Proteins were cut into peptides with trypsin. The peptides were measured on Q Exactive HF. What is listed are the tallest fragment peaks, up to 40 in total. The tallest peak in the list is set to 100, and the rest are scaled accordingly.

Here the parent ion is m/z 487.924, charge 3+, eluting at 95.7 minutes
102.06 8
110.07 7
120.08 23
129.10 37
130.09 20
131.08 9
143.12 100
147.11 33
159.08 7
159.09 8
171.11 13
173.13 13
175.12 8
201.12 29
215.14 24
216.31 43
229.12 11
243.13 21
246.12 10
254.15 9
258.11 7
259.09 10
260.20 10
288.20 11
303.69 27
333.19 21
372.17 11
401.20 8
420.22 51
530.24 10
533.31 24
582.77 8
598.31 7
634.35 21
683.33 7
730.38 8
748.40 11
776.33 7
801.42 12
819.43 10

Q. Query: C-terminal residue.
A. Lysine (K).

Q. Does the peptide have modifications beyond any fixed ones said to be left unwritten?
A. The answer is no.

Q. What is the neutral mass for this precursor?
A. 1460.750 Da, i.e. (m/z − 1.00728) × 3.

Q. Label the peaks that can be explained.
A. 147.11 is y1 +K, 333.19 is y2 +W, 420.22 is y3 +S, 533.31 is y4 +I, 634.35 is y5 +T, 748.40 is y6 +N, 819.43 is y7 +A, 159.08 is b2 +AS, 401.20 is b4 +LE, 530.24 is b5 +E, 129.10 is y1-H2O, 130.09 is y1-NH3, 730.38 is y6-H2O, 801.42 is y7-H2O, 254.15 is b3-H2O, 131.08 is a2, 372.17 is internal LEE, 102.06 is immonium E, 159.09 is immonium W

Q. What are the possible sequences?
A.
1. ASLEEIANTISWK (very high)